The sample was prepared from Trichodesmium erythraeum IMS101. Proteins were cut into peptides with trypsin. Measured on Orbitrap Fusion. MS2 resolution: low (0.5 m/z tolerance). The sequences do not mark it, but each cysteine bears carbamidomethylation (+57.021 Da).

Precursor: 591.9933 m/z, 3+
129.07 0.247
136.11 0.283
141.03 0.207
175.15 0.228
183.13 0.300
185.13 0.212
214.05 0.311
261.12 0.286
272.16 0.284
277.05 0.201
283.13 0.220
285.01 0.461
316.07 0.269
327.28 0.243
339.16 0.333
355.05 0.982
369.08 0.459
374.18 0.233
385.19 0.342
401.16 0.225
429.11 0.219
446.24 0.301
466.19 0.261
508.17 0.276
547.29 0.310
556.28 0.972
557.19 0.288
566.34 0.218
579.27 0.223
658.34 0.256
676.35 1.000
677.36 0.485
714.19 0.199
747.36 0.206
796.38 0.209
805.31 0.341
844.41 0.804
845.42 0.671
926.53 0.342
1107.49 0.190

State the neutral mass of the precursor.
The value is 1772.958 Da, the product of (m/z − 1.00728) and 3.

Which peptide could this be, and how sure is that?
- VNLIGAGASFPAPLYQR, high, 99%

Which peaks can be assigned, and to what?
136.11 Imm-Y, 175.15 y1, 214.05 b2, 285.01 y2-18 or b6^2, 327.28 b3, 374.18 y6^2, 466.19 y3, 566.34 y10-18^2, 579.27 y4, 658.34 y5-18, 676.35 y5, 677.36 y5 iso1, 747.36 y6, 844.41 y7

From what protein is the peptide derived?
Phosphate-binding protein (Tery_3534, Q10YQ2), residues 42 to 58.

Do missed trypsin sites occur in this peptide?
It has none.

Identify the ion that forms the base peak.
m/z 676.35 is y5: the last 5 residues (PLYQR), charge 1+.